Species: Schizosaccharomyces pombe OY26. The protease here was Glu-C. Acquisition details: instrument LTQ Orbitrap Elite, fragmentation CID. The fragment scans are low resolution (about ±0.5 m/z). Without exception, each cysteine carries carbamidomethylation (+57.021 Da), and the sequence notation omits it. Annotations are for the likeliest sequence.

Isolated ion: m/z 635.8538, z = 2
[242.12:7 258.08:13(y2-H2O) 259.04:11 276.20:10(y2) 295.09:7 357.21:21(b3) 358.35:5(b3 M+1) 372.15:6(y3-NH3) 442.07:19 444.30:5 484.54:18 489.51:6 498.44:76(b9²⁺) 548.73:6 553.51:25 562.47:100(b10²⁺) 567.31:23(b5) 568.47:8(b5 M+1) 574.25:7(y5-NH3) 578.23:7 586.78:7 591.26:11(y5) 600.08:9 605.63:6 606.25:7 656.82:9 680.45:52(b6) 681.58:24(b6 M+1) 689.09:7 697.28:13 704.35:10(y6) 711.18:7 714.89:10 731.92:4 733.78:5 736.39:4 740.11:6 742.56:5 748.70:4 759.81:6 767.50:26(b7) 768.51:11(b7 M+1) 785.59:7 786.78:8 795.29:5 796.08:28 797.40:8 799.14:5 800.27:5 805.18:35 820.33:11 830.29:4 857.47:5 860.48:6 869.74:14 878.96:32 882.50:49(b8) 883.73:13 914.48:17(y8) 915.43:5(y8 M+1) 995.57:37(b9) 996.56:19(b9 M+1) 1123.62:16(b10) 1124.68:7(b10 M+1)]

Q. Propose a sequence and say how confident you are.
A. SLRPILSDLQE
Est. probability: 0.99